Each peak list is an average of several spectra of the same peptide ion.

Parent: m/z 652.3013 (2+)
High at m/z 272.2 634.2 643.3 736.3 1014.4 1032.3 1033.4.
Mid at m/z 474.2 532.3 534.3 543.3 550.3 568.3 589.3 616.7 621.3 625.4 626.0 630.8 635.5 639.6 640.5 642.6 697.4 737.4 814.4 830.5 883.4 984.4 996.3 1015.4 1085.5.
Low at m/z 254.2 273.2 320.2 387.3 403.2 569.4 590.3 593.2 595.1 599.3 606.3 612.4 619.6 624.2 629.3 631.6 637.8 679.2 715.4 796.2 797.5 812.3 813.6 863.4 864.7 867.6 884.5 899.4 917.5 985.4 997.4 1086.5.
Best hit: FATTFFDSDPR (near certain)
Formula: C60H82N14O19 | Theoretical neutral mass: 1302.5881 Da | Matched intensity: 71% | Cleavages seen: 8 of 10 | Source protein: Glycerol-3-phosphate dehydrogenase [NAD(+)] 1 (gpd1, P21696)
Peak identities: 254.2: y2-H2O, 272.2: y2, 320.2: b3, 387.3: y3, 403.2: b4-H2O, 474.2: y4, 543.3: y9^2, 550.3: b5-H2O, 568.3: b5, 569.4: b5 iso1, 589.3: y5, 590.3: y5 iso1, 643.3: precursor-H2O^2, 697.4: b6-H2O, 715.4: b6, 736.3: y6, 737.4: y6 iso1, 812.3: b7-H2O, 830.5: b7, 883.4: y7, 884.5: y7 iso1, 899.4: b8-H2O, 917.5: b8, 984.4: y8, 985.4: y8 iso1, 1014.4: b9-H2O, 1015.4: b9-H2O iso1, 1032.3: b9, 1033.4: b9 iso1, 1085.5: y9, 1086.5: y9 iso1

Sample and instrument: The origin of the sample is Schizosaccharomyces pombe. Fragmentation | CID. Fragment masses are of low resolution, good to about 0.5 m/z.